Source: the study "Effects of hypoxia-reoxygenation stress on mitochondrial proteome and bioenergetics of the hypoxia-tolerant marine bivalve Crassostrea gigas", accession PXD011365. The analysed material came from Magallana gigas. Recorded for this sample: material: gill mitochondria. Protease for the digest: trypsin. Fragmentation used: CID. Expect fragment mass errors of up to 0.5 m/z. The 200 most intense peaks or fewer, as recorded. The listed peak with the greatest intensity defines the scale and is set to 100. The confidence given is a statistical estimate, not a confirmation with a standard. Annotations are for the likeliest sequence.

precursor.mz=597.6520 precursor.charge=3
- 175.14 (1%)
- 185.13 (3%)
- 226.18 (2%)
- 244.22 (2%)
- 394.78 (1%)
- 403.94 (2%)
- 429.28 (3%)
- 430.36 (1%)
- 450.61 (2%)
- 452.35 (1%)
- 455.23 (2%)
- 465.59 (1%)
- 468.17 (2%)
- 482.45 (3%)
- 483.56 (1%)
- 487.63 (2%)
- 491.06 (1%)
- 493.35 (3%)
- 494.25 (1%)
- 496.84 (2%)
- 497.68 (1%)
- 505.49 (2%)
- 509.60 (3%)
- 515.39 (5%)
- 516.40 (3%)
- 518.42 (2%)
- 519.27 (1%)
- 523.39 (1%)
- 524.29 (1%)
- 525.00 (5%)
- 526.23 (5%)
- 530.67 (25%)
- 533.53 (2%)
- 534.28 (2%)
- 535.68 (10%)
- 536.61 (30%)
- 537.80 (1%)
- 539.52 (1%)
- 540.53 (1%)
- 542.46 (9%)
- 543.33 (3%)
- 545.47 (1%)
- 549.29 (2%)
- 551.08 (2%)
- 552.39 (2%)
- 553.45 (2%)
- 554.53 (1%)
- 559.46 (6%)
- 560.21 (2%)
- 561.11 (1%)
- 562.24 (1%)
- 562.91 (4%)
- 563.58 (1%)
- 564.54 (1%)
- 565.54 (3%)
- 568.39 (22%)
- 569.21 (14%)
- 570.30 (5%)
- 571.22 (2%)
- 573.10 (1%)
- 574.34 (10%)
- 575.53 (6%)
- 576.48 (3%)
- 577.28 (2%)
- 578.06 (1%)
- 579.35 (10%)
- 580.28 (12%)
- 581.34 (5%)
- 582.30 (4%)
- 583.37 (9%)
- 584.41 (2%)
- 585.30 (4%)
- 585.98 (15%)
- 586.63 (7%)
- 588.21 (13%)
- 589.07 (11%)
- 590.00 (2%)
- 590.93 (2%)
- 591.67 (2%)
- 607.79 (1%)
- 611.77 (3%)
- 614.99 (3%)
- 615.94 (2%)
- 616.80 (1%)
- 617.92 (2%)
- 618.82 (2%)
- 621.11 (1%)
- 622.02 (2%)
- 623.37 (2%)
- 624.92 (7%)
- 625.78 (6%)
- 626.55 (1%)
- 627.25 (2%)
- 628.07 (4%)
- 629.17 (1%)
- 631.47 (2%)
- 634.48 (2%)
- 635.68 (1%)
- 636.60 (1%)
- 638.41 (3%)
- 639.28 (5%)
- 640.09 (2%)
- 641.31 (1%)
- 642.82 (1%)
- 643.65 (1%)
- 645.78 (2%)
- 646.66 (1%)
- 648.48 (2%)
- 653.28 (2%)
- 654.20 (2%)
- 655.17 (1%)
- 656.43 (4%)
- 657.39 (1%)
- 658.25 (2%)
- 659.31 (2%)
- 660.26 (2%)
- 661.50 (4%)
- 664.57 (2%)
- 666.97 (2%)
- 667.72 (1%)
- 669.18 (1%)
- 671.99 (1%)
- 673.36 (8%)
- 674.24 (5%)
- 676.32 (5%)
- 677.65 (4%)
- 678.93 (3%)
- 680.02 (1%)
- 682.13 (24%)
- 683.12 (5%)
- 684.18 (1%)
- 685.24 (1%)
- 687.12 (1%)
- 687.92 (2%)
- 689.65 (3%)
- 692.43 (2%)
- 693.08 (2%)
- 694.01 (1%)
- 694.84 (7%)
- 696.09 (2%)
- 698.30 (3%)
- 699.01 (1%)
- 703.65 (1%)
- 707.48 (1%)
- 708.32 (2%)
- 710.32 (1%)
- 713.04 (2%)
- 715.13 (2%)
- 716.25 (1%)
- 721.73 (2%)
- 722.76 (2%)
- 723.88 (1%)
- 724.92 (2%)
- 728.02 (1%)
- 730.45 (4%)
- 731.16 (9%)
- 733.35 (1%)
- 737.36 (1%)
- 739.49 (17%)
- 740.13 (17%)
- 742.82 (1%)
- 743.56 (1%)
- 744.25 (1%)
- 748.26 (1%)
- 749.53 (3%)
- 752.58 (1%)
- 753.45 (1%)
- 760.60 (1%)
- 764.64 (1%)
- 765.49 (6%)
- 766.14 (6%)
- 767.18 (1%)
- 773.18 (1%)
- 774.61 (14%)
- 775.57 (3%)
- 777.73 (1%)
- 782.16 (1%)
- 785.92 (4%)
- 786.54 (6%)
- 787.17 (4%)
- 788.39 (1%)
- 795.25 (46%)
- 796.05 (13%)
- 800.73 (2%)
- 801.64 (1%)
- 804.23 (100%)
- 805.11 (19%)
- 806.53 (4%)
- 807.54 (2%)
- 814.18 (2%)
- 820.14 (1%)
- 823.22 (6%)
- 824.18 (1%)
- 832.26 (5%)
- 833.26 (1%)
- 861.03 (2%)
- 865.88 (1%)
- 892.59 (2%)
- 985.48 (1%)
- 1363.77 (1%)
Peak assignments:
m/z 244.22: y2 +PK
m/z 515.39: y5 +GLT
m/z 749.53: y7 +PH
m/z 806.53: y8 +G
m/z 568.39: y11^2+ +SNK
m/z 624.92: y12^2+ +I
m/z 682.13: y13^2+ +N
m/z 739.49: y14^2+ +D
m/z 804.23: y15^2+ +E
m/z 536.61: y15^3+
m/z 574.34: y16^3+ +I
m/z 185.13: b2 +AI
m/z 656.43: b6
m/z 774.61: b15^2+
m/z 795.25: y15-18^2+
m/z 673.36: y13-17^2+ or y13-18^2+
m/z 657.39: b6 isotope
m/z 807.54: y8 isotope
Leading candidate: AIEDNISNKGPHGLTPK, confident, 99%
Mass error: +1.1 ppm | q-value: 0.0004 | Neutral mass: 1789.934 Da | Residues the ladder does not order: S7-K9, P11-H12, G13-T15, P16-K17